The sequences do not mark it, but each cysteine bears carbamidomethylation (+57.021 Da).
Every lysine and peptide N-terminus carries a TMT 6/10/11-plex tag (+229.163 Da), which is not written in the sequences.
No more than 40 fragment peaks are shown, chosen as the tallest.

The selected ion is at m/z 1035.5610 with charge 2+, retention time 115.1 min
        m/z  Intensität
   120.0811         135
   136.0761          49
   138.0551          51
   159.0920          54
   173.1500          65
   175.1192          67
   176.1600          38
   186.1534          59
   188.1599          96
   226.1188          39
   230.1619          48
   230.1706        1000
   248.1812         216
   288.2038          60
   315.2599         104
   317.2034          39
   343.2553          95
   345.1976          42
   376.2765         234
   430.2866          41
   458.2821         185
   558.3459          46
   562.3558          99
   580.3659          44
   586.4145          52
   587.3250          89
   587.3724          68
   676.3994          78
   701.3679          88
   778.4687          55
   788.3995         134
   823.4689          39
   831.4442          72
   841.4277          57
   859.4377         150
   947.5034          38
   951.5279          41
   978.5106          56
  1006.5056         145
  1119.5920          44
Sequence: LDENSAFLQFNWK (very strong)
Formula: C91[13C]8H146N20[15N]2O26
Error: +4.2 ppm
Share of listed intensity explained: 71%
Bond coverage: 12 of 12
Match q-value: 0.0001
Protein match: Spectrin alpha chain, non-erythrocytic 1 (Sptan1, P16546)
Species: Mus musculus
Order not shown by the fragments: none
Assigned peaks: 230.1706 is tag ion | 376.2765 is y1 | 458.2821 is b2 | 859.4377 is b6 | 1006.5056 is b7 | 120.0811 is immonium F | 788.3995 is b5 | 315.2599 is a1 | 562.3558 is y2 | 343.2553 is b1 | 587.3250 is b3 | 701.3679 is b4 | 676.3994 is y3 | 831.4442 is a6 | 841.4277 is b6-H2O | 978.5106 is a7 | 159.0920 is immonium W | 1119.5920 is b8 | 430.2866 is a2 | 951.5279 is y5 | 823.4689 is y4

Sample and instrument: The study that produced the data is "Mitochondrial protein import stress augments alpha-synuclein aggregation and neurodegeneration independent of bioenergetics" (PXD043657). The biological source of the sample is Mus musculus. The sample: material: spinal cord, Triton X-100 insoluble fraction; extract: 0.5% Triton X-100 insoluble fraction. The enzyme used for digestion was trypsin. Instrument: Orbitrap Fusion Lumos.